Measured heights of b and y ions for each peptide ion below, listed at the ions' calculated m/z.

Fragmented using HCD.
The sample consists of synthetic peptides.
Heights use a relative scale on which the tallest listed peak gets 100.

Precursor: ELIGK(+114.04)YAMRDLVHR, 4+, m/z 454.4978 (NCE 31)
156.593=2 (y2 2+);175.119=9 (y1);243.134=5 (b2);262.669=1 (y4 2+)
312.178=7 (y2);387.538=2 (y9 3+);398.233=2 (y6 2+);411.246=4 (y3)
463.753=14 (y7 2+);468.251=27 (y10 3+);468.915=7 (b11 3+);487.258=17 (y11 3+)
499.272=39 (y8 2+);524.330=3 (y4);524.952=10 (y12 3+);580.803=100 (y9 2+)
639.357=2 (y5);701.872=18 (y10 2+);702.869=5 (b11 2+);730.383=29 (y11 2+)

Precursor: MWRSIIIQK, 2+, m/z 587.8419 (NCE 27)
147.113=46 (y1);275.171=32 (y2);318.127=3 (b2);388.255=21 (y3)
394.218=5 (b6 2+);450.760=7 (b7 2+);474.228=4 (b3);501.340=3 (y4)
514.789=7 (b8 2+);674.344=15 (b5);701.456=5 (y6);787.428=65 (b6)
857.557=3 (y7);900.512=100 (b7);1028.571=52 (b8);1043.636=3 (y8)

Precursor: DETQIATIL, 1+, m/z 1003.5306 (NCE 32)
245.077=76 (b2);245.186=5 (y2);346.124=43 (b3);474.183=100 (b4)
587.267=74 (b5);658.304=15 (b6);759.352=13 (b7);872.436=2 (b8)

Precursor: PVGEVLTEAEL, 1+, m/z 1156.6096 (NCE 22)
383.193=10 (b4);482.261=18 (b5);595.345=41 (b6);675.356=8 (y6)
696.393=27 (b7);774.424=5 (y7);825.435=54 (b8);896.472=67 (b9)
960.488=6 (y9);1025.515=100 (b10)

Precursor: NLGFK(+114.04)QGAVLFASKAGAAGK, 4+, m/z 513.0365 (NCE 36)
138.089=7 (y3 2+);147.113=21 (y1);204.134=30 (y2);228.134=78 (b2)
275.171=15 (y3);285.156=15 (b3);301.685=4 (y7 2+);345.201=13 (y8 2+)
346.208=8 (y4);380.719=34 (y9 2+);403.230=35 (y5);454.253=73 (y10 2+)
474.267=78 (y6);510.795=49 (y11 2+);539.974=5 (y16 3+);560.330=18 (y12 2+)
588.997=4 (y17 3+);595.848=6 (y13 2+);602.362=31 (y7);624.359=25 (y14 2+)
674.362=6 (b5);688.388=13 (y15 2+);689.394=87 (y8);760.431=99 (y9)
802.421=15 (b6);809.457=7 (y16 2+);907.500=100 (y10);930.479=4 (b8)
1020.584=39 (y11);1119.652=7 (y12);1247.711=6 (y14)

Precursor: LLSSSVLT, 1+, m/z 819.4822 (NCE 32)
120.066=1 (y1);227.175=9 (b2);233.150=18 (y2);314.207=100 (b3)
401.239=37 (b4);488.271=25 (b5);587.340=24 (b6);700.424=6 (b7)

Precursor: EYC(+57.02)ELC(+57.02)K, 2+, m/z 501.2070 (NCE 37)
147.113=24 (y1);307.143=100 (y2);355.154=3 (y5 2+);420.228=34 (y3)
453.144=4 (b3);549.270=22 (y4);709.301=26 (y5);872.364=2 (y6)

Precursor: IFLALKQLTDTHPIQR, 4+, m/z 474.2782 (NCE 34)
175.119=12 (y1);257.161=11 (y4 2+);261.160=26 (b2);303.178=4 (y2)
325.690=6 (y5 2+);374.244=3 (b3);376.214=13 (y6 2+);416.262=6 (y3)
433.728=3 (y7 2+);445.281=3 (b4);446.249=7 (y11 3+);483.944=3 (y12 3+)
484.251=11 (y8 2+);507.623=7 (y13 3+);513.314=100 (y4);540.793=10 (y9 2+)
545.318=13 (y14 3+);594.340=9 (y15 3+);604.823=7 (y10 2+);650.373=9 (y5)
668.870=17 (y11 2+);725.412=7 (y12 2+);751.421=9 (y6);760.931=8 (y13 2+)
814.519=1 (b7);866.448=5 (y7);967.496=11 (y8);1080.580=7 (y9)
1208.638=5 (y10)

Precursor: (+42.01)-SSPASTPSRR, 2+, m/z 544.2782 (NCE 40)
175.119=77 (y1);217.082=1 (b2);308.680=8 (y5 2+);314.135=21 (b3)
331.220=3 (y2);352.196=8 (y6 2+);385.172=12 (b4);387.714=5 (y7 2+)
436.241=100 (y8 2+);472.204=1 (b5);479.757=30 (y9 2+);515.305=27 (y4)
616.353=8 (y5);703.385=14 (y6);774.422=10 (y7);871.474=6 (y8)
913.437=5 (b9)

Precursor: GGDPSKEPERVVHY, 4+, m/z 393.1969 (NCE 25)
115.050=7 (b2);182.081=7 (y1);230.077=8 (b3);319.140=2 (y2)
415.219=3 (y10 3+);447.570=100 (y11 3+);450.240=13 (y7 2+);485.912=22 (y12 3+)
504.920=28 (y13 3+);514.762=4 (y8 2+);578.809=4 (y9 2+);622.325=8 (y10 2+)
626.320=2 (b12 2+);670.852=4 (y11 2+)

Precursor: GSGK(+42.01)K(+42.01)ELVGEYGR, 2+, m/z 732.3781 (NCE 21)
175.119=3 (y1);232.140=16 (y2);372.188=15 (b4);395.204=23 (y3)
524.246=8 (y4);542.293=23 (b5);546.788=1 (y9 2+);581.268=100 (y5)
631.841=10 (y10 2+);660.351=26 (y11 2+);671.336=14 (b6);680.336=34 (y6)
703.867=5 (y12 2+);784.420=19 (b7);793.420=25 (y7);883.488=50 (b8)
922.463=39 (y8);940.510=4 (b9);1069.552=13 (b10);1092.568=33 (y9)
1232.616=9 (b11);1289.637=2 (b12)